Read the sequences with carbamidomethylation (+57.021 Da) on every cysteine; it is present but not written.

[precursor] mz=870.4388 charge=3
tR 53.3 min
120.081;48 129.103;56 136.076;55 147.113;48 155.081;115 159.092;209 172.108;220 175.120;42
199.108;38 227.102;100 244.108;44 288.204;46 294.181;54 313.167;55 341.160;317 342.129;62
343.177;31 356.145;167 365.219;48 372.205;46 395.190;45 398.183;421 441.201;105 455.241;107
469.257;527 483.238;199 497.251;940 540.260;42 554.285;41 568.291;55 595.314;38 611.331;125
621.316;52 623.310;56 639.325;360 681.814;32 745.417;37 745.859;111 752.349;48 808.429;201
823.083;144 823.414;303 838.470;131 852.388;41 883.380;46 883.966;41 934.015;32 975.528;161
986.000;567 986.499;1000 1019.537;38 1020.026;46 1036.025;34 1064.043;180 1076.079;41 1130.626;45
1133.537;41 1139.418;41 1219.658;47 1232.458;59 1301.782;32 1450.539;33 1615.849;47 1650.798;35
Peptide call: AAPGWGVPEEPGIEMLHGTTTLAFK [probable, 90%]
Modifications: none
Elemental formula: C119H181N29O35S
Theoretical neutral mass: 2608.2996 Da
Taxon: Homo sapiens
Observed mass: 2608.295 Da
Identified fragments:
120.081;48[imm F] 129.103;56[y1-H2O] 136.076;55[unknown] 147.113;48[y1] 155.081;115[unknown] 159.092;209[imm W] 172.108;220[unknown] 175.120;42[unknown]
199.108;38[unknown] 227.102;100[unknown] 244.108;44[unknown] 288.204;46[unknown] 294.181;54[y2] 313.167;55[unknown] 341.160;317[int. PGW] 342.129;62[unknown]
343.177;31[int. WGV] 356.145;167[int. PEE] 365.219;48[y3] 372.205;46[unknown] 395.190;45[unknown] 398.183;421[int. PGWG] 441.201;105[unknown] 455.241;107[a5]
469.257;527[unknown] 483.238;199[b5] 497.251;940[int. PGWGV] 540.260;42[b6] 554.285;41[unknown] 568.291;55[unknown] 595.314;38[unknown] 611.331;125[a7]
621.316;52[b7-H2O] 623.310;56[unknown] 639.325;360[b7] 681.814;32[unknown] 745.417;37[unknown] 745.859;111[unknown] 752.349;48[unknown] 808.429;201[y15++]
823.083;144[y23+++] 823.414;303[y23+++ isotope] 838.470;131[y8] 852.388;41[unknown] 883.380;46[unknown] 883.966;41[unknown] 934.015;32[unknown] 975.528;161[y9]
986.000;567[y18++] 986.499;1000[y18++ isotope] 1019.537;38[unknown] 1020.026;46[unknown] 1036.025;34[unknown] 1064.043;180[y20++] 1076.079;41[unknown] 1130.626;45[unknown]
1133.537;41[unknown] 1139.418;41[unknown] 1219.658;47[y11] 1232.458;59[unknown] 1301.782;32[unknown] 1450.539;33[unknown] 1615.849;47[y15] 1650.798;35[unknown]

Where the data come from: Sample organism: Homo sapiens. MS2 fragmentation method: HCD.